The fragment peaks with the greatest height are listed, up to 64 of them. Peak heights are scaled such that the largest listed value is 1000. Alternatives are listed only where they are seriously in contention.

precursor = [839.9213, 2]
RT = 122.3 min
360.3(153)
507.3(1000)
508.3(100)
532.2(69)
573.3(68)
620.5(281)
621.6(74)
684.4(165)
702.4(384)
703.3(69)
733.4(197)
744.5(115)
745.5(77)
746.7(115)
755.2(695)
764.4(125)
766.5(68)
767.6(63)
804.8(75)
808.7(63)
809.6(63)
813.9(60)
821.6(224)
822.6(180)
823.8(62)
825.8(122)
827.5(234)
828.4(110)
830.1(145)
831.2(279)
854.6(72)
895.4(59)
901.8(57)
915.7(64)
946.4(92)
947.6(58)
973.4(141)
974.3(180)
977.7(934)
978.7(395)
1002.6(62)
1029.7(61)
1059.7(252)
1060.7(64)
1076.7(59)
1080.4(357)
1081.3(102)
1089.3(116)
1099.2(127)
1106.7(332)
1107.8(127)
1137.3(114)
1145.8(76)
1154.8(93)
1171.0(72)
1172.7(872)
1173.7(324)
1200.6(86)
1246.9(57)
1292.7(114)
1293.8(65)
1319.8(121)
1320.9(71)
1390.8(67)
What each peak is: 360.3 y(3) | 507.3 y(4) | 508.3 y(4) 13C | 573.3 b(5) | 620.5 y(5) | 621.6 y(5) 13C | 684.4 b(6)-H2O | 702.4 b(6) | 703.3 b(6) 13C | 733.4 y(6) | 755.2 y(12)(2+) | 804.8 y(13)(2+) | 831.2 precursor-H2O(2+) | 946.4 b(8) | 947.6 b(8) 13C | 977.7 y(8) | 978.7 y(8) 13C | 1059.7 b(9) | 1060.7 b(9) 13C | 1106.7 y(9) | 1107.8 y(9) 13C | 1172.7 b(10) | 1173.7 b(10) 13C | 1292.7 y(10) | 1293.8 y(10) 13C | 1319.8 b(11) | 1320.9 b(11) 13C
Peptide: AVTDE(+57.02)EPFLIFANR 70%; or AVTD(+57.02)EEPFLIFANR 15%
These differ only in where the modification sits.
Source protein: Prolow-density lipoprotein receptor-related protein 1 (LRP1, Q07954) | Organism: Homo sapiens | Precursor neutral mass: 1677.828 Da

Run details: In terms of species, the sample is from Homo sapiens. Conditions of this sample: material: carotid atherosclerotic plaque tissue; clinical group: carotid atherosclerosis; method: SDS-PAGE in-gel tryptic digest, label-free LC-MS/MS; fraction: gel band 1. The peptides come from proteins digested with trypsin. The data were collected using CID fragmentation. Fragment m/z values are accurate only to about 0.5.